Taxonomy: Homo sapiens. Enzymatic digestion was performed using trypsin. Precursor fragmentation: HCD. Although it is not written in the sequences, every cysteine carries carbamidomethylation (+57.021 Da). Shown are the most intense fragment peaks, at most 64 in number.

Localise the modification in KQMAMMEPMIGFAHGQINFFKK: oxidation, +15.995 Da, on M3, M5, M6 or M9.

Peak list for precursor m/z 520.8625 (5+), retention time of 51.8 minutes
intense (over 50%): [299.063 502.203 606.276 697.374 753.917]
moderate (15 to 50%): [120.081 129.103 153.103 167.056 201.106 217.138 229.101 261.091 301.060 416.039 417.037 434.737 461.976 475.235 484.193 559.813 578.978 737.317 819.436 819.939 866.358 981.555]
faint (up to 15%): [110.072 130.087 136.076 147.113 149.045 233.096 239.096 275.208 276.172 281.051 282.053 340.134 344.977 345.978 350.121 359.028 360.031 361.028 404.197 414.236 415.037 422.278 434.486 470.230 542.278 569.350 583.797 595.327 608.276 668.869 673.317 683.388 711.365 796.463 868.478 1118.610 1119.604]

It is M3, and not M5, that fits b3 at 404.197 and b4 at 475.235. M3 fits b3 at 404.197, b4 at 475.235 and b5 at 606.276; the alternative, M6, fails to. Localization to M3 is in line with b4 at 475.235, y15 3+ at 578.978 and b5 at 606.276; localization to M9 is not. M3 carries the modification: KQM[+15.9949]AMMEPMIGFAHGQINFFKK.

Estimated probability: 98%
Peak labels: 110.072 [immonium H], 120.081 [immonium F], 129.103 [y1-H2O], 130.087 [y1-NH3], 147.113 [y1], 275.208 [y2], 350.121 [internal-M[+15.9949]AM], 404.197 [b3], 422.278 [y3], 475.235 [b4], 542.278 [b5-CH4SO], 559.813 [y9 2+], 569.350 [y4], 578.978 [y15 3+], 595.327 [y10 2+], 606.276 [b5], 668.869 [y11 2+], 673.317 [b6-CH4SO], 683.388 [y5], 697.374 [y12 2+], 737.317 [b6], 753.917 [y13 2+], 819.436 [y14 2+], 819.939 [y14 2+ 13C], 866.358 [b7], 981.555 [y8], 1118.610 [y9], 1119.604 [y9 13C]